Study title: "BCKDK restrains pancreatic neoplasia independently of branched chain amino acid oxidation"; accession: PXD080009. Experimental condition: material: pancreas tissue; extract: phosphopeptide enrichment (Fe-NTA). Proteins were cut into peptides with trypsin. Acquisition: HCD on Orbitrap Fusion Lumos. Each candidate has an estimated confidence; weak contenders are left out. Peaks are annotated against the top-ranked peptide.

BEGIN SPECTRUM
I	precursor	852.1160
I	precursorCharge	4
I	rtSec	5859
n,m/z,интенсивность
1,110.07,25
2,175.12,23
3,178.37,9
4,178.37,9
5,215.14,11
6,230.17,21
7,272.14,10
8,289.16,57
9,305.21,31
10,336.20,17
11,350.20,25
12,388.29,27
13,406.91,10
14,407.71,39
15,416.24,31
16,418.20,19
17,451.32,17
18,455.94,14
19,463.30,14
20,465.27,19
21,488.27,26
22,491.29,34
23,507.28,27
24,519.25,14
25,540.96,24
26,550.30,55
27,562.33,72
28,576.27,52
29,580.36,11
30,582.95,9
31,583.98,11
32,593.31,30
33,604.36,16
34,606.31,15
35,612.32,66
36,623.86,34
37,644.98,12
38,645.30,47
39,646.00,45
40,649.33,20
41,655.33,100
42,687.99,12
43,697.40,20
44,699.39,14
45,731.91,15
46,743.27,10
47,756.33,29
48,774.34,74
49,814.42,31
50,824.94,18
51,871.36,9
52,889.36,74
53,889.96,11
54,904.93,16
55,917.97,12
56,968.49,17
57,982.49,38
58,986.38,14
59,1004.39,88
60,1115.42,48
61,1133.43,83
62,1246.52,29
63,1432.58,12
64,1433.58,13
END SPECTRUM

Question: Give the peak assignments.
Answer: 1004.39 = y9-H3PO4+; 1133.43 = y10-H3PO4+; 774.34 = y7-H3PO4+; 889.36 = y8-H3PO4+; 562.33 = b2+; 289.16 = y2+; 576.27 = y5+; 645.30 = y6-H3PO4+; 407.71 = b4++; 982.49 = b12-H3PO4++; 623.86 = b5++; 491.29 = b1+; 416.24 = b5+++; 814.42 = b4+; 305.21 = whole tag; 1246.52 = y11-H3PO4+; 110.07 = imm(H); 350.20 = b3++; 175.12 = y1+; 697.40 = b6++; 465.27 = b6+++; 418.20 = y3+; 824.94 = b9-H3PO4++; 731.91 = b7-H3PO4++; 699.39 = b3+; 463.30 = a1+; 519.25 = y4+; 1433.58 = y13-H3PO4+ isotope; 1432.58 = y13-H3PO4+; 687.99 = b12+++; 917.97 = b11-H3PO4++; 644.98 = b11+++; 272.14 = y2-NH3+; 743.27 = y6+; 582.95 = b9+++

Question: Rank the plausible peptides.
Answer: [TMTpro]-WAHDK[TMTpro]FS[Phospho]GEEGEIEDDES[Phospho]GTENR
Confidence: firm

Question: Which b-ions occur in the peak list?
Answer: b1, b2, b3, b4, b5, b6, b9, b11 and b12.

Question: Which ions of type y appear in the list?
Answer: y1, y2, y3, y4, y5 and y6.